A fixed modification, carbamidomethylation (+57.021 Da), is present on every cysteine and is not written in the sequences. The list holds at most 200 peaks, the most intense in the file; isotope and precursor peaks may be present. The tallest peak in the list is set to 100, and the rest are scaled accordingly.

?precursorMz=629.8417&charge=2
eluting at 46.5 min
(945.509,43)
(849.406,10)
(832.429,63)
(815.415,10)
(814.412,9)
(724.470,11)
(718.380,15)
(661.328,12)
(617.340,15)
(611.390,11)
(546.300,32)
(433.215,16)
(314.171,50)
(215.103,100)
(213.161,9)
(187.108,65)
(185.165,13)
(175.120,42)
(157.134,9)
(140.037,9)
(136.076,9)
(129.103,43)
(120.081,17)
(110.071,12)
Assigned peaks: 175.120: y_1, 185.165: internal VI-CO, 187.108: a_2, 213.161: internal VI, 215.103: b_2, 314.171: b_3, 433.215: y_4, 546.300: y_5, 617.340: y_6, 718.380: y_7, 814.412: y_8-H2O, 815.415: y_8-H2O M+1, 832.429: y_8, 945.509: y_9
Shortlist: {"DVVINTAISGNR": "moderate", "DVVLNTAISGNR": "very low"}
Neutral mass: 1257.669 Da

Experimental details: organism=Microbacterium sp. The sample: strain: HG3. The sample was digested using trypsin. Acquired on Q Exactive HF.